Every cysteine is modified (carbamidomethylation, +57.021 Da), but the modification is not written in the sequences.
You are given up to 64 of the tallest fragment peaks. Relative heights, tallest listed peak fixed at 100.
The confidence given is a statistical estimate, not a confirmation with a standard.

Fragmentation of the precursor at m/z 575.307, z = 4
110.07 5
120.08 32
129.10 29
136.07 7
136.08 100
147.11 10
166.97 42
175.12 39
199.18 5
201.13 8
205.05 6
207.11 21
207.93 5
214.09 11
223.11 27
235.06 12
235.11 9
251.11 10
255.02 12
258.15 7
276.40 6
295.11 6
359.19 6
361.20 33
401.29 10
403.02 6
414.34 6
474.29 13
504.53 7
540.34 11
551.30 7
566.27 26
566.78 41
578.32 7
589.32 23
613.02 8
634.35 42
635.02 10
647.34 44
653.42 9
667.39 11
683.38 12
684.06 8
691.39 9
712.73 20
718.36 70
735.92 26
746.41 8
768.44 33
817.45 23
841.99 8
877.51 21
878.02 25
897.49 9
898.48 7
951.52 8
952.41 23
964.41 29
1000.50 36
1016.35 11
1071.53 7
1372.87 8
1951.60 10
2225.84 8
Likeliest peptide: YSFM(ox)AVIHFAGLKAVGESVQK
Confidence: 99%
Modifications: oxidation on M4
Chemical formula: C106H164N26O29S
Matched intensity: 39%
Bonds covered: 10 of 20
Source protein: UDP-glucose 4-epimerase (GALE, Q14376)
Protein positions: 80-100
Protein's organism: Homo sapiens
Neutral mass: 2297.199 Da
Residues whose order the peaks leave open: Y1-S2, V6-I7, F9-K13, G16-Q20
Matched peaks: 136.08 immonium Y; 647.34 y6; 634.35 y18(3+); 120.08 immonium F; 129.10 y1-H2O; 223.11 a2; 735.92 y14(2+); 878.02 y17(2+) isotope; 817.45 y8; 877.51 y17(2+); 683.38 y19(3+); 667.39 y13(2+); 147.11 y1; 251.11 b2; 841.99 y16(2+); 746.41 y7; 551.30 b15(3+); 258.15 y2-NH3; 110.07 immonium H

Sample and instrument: This one is from Homo sapiens. Digestion enzyme: trypsin. The fragments were produced by HCD.